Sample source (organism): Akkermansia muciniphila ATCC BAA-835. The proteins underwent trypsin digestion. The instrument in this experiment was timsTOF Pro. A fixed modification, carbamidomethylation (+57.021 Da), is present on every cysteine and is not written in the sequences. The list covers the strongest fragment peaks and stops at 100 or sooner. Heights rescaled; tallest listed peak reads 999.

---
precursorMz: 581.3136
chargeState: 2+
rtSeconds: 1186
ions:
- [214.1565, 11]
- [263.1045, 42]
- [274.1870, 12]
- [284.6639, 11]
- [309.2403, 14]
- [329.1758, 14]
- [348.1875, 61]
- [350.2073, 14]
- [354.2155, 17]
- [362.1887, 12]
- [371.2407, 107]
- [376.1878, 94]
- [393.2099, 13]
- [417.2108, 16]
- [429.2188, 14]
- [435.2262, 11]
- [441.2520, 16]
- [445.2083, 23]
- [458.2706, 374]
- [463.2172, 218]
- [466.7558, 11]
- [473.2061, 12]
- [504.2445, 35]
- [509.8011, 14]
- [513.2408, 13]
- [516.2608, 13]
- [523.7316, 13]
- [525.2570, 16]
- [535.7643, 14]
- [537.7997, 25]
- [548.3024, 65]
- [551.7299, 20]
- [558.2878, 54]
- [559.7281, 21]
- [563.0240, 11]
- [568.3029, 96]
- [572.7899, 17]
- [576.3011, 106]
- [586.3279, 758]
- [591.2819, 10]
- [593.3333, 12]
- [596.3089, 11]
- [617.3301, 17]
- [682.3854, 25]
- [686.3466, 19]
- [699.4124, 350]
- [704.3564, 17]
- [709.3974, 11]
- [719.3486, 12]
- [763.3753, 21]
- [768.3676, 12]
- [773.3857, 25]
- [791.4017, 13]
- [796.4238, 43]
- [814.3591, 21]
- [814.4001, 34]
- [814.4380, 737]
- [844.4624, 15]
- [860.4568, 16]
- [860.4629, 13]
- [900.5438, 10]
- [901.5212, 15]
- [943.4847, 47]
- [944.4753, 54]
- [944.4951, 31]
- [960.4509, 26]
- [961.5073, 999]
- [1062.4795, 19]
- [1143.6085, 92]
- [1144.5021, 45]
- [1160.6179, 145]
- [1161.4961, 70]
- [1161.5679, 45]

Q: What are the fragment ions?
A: [(274.1870, "y2 +VR"), (371.2407, "y3 +P"), (458.2706, "y4 +S"), (586.3279, "y5 +Q"), (699.4124, "y6 +I"), (350.2073, "y6 2+"), (814.4380, "y7 +D"), (961.5073, "y8 +F"), (537.7997, "y9 2+ +L"), (348.1875, "b3 +SLF"), (463.2172, "b4 +D"), (576.3011, "b5 +I"), (704.3564, "b6 +Q"), (354.2155, "y3-NH3"), (284.6639, "y5-H2O 2+"), (682.3854, "y6-NH3"), (796.4238, "y7-H2O"), (944.4753, "y8-NH3"), (445.2083, "b4-H2O"), (558.2878, "b5-H2O"), (686.3466, "b6-H2O"), (773.3857, "b7-H2O"), (548.3024, "a5"), (376.1878, "internal LFD"), (504.2445, "internal FDIQ")]

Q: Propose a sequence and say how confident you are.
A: SLFDIQSPVR - very strong